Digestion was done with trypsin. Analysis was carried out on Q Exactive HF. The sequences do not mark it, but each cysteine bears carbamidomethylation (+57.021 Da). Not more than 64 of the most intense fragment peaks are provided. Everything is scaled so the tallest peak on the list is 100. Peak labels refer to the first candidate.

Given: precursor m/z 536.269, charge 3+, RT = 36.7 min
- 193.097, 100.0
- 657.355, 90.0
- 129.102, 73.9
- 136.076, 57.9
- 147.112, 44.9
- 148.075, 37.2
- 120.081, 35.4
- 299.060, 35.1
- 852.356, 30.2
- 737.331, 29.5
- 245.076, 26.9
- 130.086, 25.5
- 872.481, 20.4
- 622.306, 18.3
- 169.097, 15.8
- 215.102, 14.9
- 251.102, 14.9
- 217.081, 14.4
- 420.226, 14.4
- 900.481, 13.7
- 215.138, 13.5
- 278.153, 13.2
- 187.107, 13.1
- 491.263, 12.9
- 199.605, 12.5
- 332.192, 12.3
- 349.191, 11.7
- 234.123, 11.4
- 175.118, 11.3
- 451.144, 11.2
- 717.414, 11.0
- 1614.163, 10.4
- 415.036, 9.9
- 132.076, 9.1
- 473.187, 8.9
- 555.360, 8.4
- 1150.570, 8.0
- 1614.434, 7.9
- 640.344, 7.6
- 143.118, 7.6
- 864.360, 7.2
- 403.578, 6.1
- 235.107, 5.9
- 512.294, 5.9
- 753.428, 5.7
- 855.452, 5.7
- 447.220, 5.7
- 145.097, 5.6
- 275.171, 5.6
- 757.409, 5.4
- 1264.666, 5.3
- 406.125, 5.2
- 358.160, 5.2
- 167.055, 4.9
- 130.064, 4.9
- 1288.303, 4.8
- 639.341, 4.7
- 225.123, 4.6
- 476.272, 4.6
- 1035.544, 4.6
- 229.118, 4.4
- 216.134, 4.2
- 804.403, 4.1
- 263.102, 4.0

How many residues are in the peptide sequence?
Peptide length = 14 residues.

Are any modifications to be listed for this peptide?
None to report.

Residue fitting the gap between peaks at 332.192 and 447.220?
They sit 115.028 apart, and that matches aspartate (D) (residue mass 115.027).

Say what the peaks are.
m/z 147.112: y(1) +K
m/z 275.171: y(2) +Q
m/z 332.192: y(3) +G
m/z 447.220: y(4) +D
m/z 657.355: y(6) +PI
m/z 872.481: y(8) +SK
m/z 1035.544: y(9) +Y
m/z 1150.570: y(10) +D
m/z 215.102: b(2) +VD
m/z 129.102: y(1)-H2O
m/z 130.086: y(1)-NH3
m/z 639.341: y(6)-H2O
m/z 855.452: y(8)-NH3
m/z 187.107: a(2)
m/z 358.160: int DEL
m/z 473.187: int DELD
m/z 136.076: imm(Y)

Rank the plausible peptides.
VDELDYSKPIDGQK - 99%

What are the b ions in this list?
b2.